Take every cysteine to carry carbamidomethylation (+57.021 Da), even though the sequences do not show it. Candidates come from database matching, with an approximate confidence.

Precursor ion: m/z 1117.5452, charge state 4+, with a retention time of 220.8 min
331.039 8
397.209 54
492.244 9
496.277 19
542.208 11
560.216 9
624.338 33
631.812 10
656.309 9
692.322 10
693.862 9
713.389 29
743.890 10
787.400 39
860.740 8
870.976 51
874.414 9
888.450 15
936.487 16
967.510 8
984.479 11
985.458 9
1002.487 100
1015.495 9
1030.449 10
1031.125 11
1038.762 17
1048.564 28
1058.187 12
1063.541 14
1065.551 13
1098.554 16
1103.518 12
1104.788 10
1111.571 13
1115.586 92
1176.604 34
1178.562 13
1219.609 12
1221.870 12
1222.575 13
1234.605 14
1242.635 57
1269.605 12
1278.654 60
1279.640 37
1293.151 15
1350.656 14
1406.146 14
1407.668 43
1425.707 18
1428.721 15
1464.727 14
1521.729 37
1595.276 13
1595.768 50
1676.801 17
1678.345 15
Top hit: ALVDKWPDFNTVVVRPQEQEMTDDLDFYINTYQVYSK (90%)
Modifications: none | Molecular formula: C203H300N48O64S | Precursor mass error: +2.2 ppm | Backbone bonds with an ion: 14 of 36 | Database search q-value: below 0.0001 | Observed mass: 4466.152 Da | Order taken from the database: A1-W6, P7-V12, V13-R15, P16-E20, M21-D24, L25-D26, Y35-K37
Peak identities: 397.209 y3, 492.244 internal-YINT, 496.277 y4, 624.338 y5, 693.862 b12++, 713.389 b6, 787.400 y6, 870.976 b15++, 888.450 y7, 984.479 y8-H2O, 985.458 y8-NH3, 1002.487 y8, 1098.554 y9-NH3, 1115.586 y9, 1176.604 b20++, 1278.654 y10, 1407.668 b24++, 1425.707 y11, 1521.729 b26++, 1595.276 b27++, 1676.801 b28++

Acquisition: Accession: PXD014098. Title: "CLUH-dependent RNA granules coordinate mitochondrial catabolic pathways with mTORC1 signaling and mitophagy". The sample originates from Mus musculus. Conditions of this sample: material: primary hepatocytes; genotype: liver-specific Cluh knockout. The protease used was trypsin. The measurements used Q Exactive as the mass spectrometer and HCD for fragmentation.